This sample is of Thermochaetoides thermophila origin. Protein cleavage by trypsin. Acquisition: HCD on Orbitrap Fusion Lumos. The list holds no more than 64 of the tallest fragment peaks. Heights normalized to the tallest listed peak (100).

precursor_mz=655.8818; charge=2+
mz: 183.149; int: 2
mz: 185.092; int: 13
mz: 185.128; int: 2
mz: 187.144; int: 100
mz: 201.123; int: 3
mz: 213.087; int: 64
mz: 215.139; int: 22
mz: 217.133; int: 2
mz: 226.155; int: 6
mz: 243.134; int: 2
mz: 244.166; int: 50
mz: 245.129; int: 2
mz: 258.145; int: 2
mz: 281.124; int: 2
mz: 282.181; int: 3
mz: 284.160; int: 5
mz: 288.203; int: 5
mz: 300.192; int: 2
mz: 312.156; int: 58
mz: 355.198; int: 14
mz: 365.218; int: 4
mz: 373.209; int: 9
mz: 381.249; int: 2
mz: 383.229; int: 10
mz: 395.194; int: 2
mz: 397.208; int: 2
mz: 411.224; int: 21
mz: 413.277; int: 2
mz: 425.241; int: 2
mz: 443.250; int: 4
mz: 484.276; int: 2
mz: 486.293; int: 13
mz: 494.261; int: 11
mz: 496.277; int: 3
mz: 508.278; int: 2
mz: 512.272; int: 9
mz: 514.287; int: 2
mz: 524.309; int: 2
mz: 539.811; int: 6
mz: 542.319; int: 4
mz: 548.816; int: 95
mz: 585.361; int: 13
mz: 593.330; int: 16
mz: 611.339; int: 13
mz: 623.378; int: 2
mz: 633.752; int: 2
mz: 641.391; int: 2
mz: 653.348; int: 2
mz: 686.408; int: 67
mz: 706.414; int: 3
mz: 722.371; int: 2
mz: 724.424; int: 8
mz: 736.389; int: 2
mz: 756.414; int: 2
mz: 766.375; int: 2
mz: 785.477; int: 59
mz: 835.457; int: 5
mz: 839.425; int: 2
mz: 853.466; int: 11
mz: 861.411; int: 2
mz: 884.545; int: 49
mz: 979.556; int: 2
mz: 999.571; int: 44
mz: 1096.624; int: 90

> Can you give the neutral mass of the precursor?
1309.749 Da, which is the difference m/z − 1.00728 multiplied by 2.

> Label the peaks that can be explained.
y2 +PK at 244.166 | y3 +E at 373.209 | y4 +I at 486.293 | y5 +V at 585.361 | y6 +T at 686.408 | y7 +V at 785.477 | y8 +V at 884.545 | y9 +D at 999.571 | y10 +P at 1096.624 | y10(2+) at 548.816 | b2 +TL at 215.139 | y2-H2O at 226.155 | y3-H2O at 355.198 | y10-H2O(2+) at 539.811 | b5-H2O at 508.278 | a2 at 187.144 | internal PD-CO at 185.092 | internal VT at 201.123 | internal PD at 213.087 | internal IE at 243.134 | internal VVT-H2O at 282.181 | internal VVT at 300.192 | internal PDV at 312.156 | internal PDVV at 411.224 | internal VTVI at 413.277 | internal LPDV at 425.241 | internal TVIE at 443.250 | internal PDVVT at 512.272 | internal PDVVTV at 611.339

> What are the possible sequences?
TLPDVVTVIEPK
Confidence: 99%
Other contenders: none

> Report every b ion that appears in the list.
b2.

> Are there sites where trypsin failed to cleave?
No.

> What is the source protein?
40S ribosomal protein S3 (CTHT_0026360, G0S6I7, Chaetomium thermophilum), residues 206 to 217.